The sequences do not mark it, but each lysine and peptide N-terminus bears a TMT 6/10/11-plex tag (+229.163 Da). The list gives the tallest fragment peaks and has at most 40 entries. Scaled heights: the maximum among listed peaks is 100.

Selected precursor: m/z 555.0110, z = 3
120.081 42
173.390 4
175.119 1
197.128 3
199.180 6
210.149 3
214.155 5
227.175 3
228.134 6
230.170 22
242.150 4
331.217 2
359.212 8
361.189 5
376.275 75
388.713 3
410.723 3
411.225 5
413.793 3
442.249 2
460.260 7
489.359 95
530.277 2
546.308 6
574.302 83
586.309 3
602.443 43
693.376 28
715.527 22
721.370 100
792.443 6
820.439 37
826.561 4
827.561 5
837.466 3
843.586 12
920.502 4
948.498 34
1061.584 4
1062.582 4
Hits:
1. ETNFVQLLLK | 99%
Chemical formula: C72[13C]8H133N15[15N]2O20; Theoretical neutral mass: 1662.0122 Da; Share of listed intensity explained: 95%; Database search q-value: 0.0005; Measured neutral mass: 1662.011 Da; Order taken from the database: none
Fragment ions: 120.081 = imm(F), 199.180 = internal LL-CO, 214.155 = internal QL-CO, 227.175 = internal LL, 228.134 = internal VQ, 230.170 = cleaved tag, 242.150 = internal QL, 331.217 = a1, 359.212 = b1, 361.189 = internal NFV, 376.275 = y1, 442.249 = b2-H2O, 460.260 = b2, 489.359 = y2, 546.308 = a3, 574.302 = b3, 602.443 = y3, 693.376 = a4, 715.527 = y4, 721.370 = b4, 792.443 = a5, 820.439 = b5, 826.561 = y5-NH3, 843.586 = y5, 920.502 = a6, 948.498 = b6, 1061.584 = b7, 1062.582 = b7 isotope

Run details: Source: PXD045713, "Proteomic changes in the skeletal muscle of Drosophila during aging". The specimen is from Drosophila melanogaster. Proteins were subjected to digestion with trypsin. The peptide ions were fragmented by HCD; the mass spectrometer was Orbitrap Fusion.